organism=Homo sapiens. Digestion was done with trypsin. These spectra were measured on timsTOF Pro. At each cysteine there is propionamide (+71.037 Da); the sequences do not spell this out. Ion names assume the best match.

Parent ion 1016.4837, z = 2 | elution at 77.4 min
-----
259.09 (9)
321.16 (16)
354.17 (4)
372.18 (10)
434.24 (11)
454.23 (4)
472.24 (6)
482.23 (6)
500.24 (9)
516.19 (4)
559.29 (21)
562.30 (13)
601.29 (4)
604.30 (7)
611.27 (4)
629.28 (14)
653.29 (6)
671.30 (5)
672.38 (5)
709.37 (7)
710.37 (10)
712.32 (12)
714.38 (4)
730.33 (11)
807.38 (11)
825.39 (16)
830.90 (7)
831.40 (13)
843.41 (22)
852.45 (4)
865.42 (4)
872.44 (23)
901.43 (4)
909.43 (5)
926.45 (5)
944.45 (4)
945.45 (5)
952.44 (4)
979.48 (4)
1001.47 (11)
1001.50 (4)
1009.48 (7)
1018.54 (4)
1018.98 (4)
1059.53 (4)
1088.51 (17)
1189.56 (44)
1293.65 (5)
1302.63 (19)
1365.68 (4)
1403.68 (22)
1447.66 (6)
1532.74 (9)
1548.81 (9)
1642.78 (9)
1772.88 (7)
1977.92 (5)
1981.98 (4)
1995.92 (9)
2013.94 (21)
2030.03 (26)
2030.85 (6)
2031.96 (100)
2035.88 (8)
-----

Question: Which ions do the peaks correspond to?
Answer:
| m/z | ion |
|---|---|
| 259.09 | b2+ |
| 321.16 | y2+ |
| 354.17 | b3-H2O+ |
| 372.18 | b3+ |
| 434.24 | y3+ |
| 472.24 | a4+ |
| 482.23 | b4-H2O+ |
| 500.24 | b4+ |
| 562.30 | y4+ |
| 611.27 | b5-H2O+ |
| 629.28 | b5+ |
| 709.37 | y5+ |
| 712.32 | b6-H2O+ |
| 730.33 | b6+ |
| 825.39 | b7-H2O+ |
| 830.90 | y13++ |
| 831.40 | y13++ M+1 |
| 843.41 | b7+ |
| 872.44 | y6+ |
| 926.45 | b8-H2O+ |
| 944.45 | b8+ |
| 945.45 | b8+ M+1 |
| 1001.47 | y7+ |
| 1088.51 | y8+ |
| 1189.56 | y9+ |
| 1302.63 | y10+ |
| 1403.68 | y11+ |
| 1532.74 | y12+ |
| 1642.78 | y13-H2O+ |
| 2031.96 | precursor+ |

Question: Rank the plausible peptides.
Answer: EEIQETLTSEYFQICK
Estimated confidence: very strong, 99%

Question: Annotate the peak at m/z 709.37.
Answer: The annotation at m/z 709.37 is y5+, which stands for the last 5 residues (FQICK), charge 1+.

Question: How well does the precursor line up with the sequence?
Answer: theoretical_mz=1016.4826; error=+1.1 ppm.